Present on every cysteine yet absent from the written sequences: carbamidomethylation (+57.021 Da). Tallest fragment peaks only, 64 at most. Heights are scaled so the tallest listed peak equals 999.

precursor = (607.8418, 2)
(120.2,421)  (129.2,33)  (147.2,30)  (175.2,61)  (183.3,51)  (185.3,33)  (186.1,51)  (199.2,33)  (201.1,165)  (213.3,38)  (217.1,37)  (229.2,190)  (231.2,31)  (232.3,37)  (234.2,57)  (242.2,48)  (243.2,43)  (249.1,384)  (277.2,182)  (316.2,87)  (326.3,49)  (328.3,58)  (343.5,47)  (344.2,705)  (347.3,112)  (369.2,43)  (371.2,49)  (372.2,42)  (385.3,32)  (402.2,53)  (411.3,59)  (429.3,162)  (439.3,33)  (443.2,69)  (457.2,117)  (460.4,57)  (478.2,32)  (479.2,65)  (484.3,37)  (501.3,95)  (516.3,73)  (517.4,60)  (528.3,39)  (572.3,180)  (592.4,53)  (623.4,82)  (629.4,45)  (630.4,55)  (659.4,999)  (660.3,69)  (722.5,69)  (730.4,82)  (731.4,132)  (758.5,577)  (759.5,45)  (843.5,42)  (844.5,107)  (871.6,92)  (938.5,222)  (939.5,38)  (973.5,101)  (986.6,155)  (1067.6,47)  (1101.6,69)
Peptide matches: {"LDDLVSAVNIR": 0.99}
Modifications: none
Molecular formula: C52H91N15O18
Calculated mass: 1213.6667 Da
Bond coverage: 9 of 10
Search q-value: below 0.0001
Protein: Putative major capsid protein (SPN3US_0075, G5DEG8)
Residues: 486-496
Taxon: Salmonella phage
Order taken from the database: N9-I10
Assignments: 175.2 is y(1), 201.1 is a(2), 229.2 is b(2), 316.2 is a(3), 326.3 is b(3)-H2O, 344.2 is b(3), 385.3 is y(3)-NH3, 402.2 is y(3), 429.3 is a(4), 439.3 is b(4)-H2O, 457.2 is b(4), 484.3 is y(4)-NH3, 501.3 is y(4), 528.3 is a(5), 572.3 is y(5), 659.4 is y(6), 660.3 is y(6) isotope, 758.5 is y(7), 759.5 is y(7) isotope, 871.6 is y(8), 986.6 is y(9), 1101.6 is y(10)

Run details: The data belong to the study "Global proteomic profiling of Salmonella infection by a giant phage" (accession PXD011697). Material from Salmonella phage SPN3US was analysed. Recorded for this sample: material: cells; medium: M9CA medium with glucose. The digest was prepared with trypsin. The spectra were recorded on Orbitrap Fusion Lumos. The fragment scans are low resolution (about ±0.5 m/z).